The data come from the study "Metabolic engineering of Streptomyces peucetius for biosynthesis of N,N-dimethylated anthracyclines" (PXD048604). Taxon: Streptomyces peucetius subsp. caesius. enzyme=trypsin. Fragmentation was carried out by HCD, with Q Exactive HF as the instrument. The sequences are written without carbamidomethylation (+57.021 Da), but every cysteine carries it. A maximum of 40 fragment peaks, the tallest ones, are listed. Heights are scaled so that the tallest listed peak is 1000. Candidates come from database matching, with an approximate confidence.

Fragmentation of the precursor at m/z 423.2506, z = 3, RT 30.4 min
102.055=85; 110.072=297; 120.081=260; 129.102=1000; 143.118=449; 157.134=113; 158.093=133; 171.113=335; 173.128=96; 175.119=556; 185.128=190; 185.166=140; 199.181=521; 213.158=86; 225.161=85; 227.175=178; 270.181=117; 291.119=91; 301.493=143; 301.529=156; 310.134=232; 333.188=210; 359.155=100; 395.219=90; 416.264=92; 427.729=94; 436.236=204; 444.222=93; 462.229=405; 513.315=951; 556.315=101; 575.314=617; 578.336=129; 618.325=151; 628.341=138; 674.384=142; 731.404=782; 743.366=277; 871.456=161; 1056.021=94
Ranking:
#1 ILAVKDDPAAVR [99%]
PTMs: none | Error: +0.3 ppm | Explained intensity: 33% | Cleavages seen: 7 of 11 | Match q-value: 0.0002 | Protein match: Methylenetetrahydrofolate reductase (metF, A0ABY6I6P8) | Observed mass: 1266.730 Da | Residues the ladder does not order: A3-V4, A9-V11
Peak annotations: 158.09 y1-NH3+, 175.12 y1+, 199.18 a2+, 227.18 b2+, 359.16 internal KDD, 416.26 y4+, 436.24 y8++, 513.32 y5+, 628.34 y6+, 743.37 y7+, 871.46 y8+